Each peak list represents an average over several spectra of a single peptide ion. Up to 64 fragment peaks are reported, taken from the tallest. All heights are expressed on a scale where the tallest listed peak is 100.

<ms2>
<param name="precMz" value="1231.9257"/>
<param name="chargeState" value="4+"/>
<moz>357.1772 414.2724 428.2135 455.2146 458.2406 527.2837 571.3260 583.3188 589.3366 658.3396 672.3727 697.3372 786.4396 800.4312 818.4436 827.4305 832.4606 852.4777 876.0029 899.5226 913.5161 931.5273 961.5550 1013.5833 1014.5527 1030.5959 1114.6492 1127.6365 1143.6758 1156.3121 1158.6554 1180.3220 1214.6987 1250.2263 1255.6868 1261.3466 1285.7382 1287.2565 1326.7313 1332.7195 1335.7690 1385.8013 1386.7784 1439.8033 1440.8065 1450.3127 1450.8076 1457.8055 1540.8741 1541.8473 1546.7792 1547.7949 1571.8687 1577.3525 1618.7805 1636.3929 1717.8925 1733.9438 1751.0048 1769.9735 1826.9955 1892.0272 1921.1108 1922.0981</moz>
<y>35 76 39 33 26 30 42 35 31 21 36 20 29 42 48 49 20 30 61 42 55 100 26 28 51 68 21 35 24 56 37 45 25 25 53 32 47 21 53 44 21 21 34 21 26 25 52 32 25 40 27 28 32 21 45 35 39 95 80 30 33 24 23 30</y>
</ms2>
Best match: VAFGTLTQLVLEN(deam)APVEEIETVAALSHAVGLPITLAQLDIKEDVPAK
Confidence in the match: 0.99
Close rivals: none
Modified residues: deamidation on N13
Chemical formula: C223H367N53O71
Calculated mass: 4923.6736 Da
Explained intensity: 70%
From protein: Glycerol dehydrogenase (gldA, P0A9S5)
Residues: 275-321
Identified fragments: int. QLD 357.1772 | y4+ 414.2724 | int. AQLD 428.2135 | int. PVEE 455.2146 | b5-H2O+ 458.2406 | b6-H2O+ 571.3260 | b6+ 589.3366 | y6+ 658.3396 | b7-H2O+ 672.3727 | int. PVEEIE 697.3372 | y7+ 786.4396 | b8-H2O+ 800.4312 | b8+ 818.4436 | y16++ 876.0029 | y8+ 899.5226 | b9-H2O+ 913.5161 | b9+ 931.5273 | y9+ 1014.5527 | b10+ 1030.5959 | y21++ 1114.6492 | y10+ 1127.6365 | b11+ 1143.6758 | y33+++ 1156.3121 | y23++ 1214.6987 | y24++ 1250.2263 | y11+ 1255.6868 | y36+++ 1261.3466 | y25++ 1285.7382 | y12+ 1326.7313 | y27++ 1385.8013 | y13+ 1439.8033 | y13+ isotope 1440.8065 | y28++ 1450.3127 | y28++ isotope 1450.8076 | y14+ 1540.8741 | b32++ 1636.3929 | y33++ 1733.9438 | y16+ 1751.0048 | y35++ 1826.9955 | y18+ 1921.1108 | y18+ isotope 1922.0981

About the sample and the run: The sample is from Escherichia coli. These are HCD spectra.